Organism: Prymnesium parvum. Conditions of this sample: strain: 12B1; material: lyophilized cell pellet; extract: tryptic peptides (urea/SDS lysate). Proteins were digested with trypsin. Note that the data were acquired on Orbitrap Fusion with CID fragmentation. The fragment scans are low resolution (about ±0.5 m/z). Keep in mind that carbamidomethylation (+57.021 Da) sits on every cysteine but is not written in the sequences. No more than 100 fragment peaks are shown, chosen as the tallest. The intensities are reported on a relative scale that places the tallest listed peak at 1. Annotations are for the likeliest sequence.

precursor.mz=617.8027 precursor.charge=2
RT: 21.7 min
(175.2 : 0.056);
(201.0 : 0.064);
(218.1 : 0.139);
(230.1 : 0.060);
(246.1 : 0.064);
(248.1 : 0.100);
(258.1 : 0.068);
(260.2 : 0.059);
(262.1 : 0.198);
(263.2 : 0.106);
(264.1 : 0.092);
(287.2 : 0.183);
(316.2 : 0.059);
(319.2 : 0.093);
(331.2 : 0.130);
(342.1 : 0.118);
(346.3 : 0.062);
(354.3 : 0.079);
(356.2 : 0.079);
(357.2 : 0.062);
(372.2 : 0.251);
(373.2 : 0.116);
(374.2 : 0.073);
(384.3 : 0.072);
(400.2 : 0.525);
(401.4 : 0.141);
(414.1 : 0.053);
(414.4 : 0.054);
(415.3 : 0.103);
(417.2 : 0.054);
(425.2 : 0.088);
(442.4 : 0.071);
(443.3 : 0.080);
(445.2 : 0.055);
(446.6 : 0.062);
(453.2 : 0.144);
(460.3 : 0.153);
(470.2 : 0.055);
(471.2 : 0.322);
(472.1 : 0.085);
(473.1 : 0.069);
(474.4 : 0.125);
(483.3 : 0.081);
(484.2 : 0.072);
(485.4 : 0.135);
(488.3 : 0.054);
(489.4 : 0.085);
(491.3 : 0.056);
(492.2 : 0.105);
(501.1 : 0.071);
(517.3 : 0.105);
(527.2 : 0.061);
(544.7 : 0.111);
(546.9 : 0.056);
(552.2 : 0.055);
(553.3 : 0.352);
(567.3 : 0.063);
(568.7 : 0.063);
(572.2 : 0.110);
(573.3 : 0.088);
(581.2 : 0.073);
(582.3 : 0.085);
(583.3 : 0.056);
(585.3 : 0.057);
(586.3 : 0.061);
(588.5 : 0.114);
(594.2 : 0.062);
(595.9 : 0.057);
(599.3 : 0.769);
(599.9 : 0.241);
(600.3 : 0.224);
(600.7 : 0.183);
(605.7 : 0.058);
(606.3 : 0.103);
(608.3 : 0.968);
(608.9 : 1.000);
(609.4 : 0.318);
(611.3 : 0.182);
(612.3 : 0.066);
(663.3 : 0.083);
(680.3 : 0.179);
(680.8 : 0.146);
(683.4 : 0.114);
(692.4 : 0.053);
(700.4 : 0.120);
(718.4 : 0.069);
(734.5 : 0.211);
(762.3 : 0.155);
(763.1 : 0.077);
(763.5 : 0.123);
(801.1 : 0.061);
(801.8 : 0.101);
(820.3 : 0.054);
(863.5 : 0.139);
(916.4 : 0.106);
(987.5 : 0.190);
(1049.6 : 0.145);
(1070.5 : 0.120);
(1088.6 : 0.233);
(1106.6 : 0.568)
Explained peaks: 230.1 [y2-H2O+], 248.1 [y2+], 319.2 [y3+], 354.3 [b3-H2O+], 372.2 [b3+], 483.3 [b4-H2O+], 517.3 [y5-H2O+], 606.3 [y6+], 608.9 [parent-H2O++], 611.3 [b5-H2O+], 683.4 [b6-NH3+], 700.4 [b6+], 734.5 [y7+], 863.5 [y8+], 916.4 [b8+], 987.5 [b9+], 1049.6 [y9+], 1070.5 [b10-H2O+], 1088.6 [b10+], 1106.6 [y10+]
Call: KGWEQASEATK [confident]
PTMs: none
Molecular formula: C53H83N15O19
Share of listed intensity explained: 28%
From protein: Uncharacterized protein (AB1Y20_010746, A0AB34ITN7)
Residues: 198-208
Neutral mass: 1233.591 Da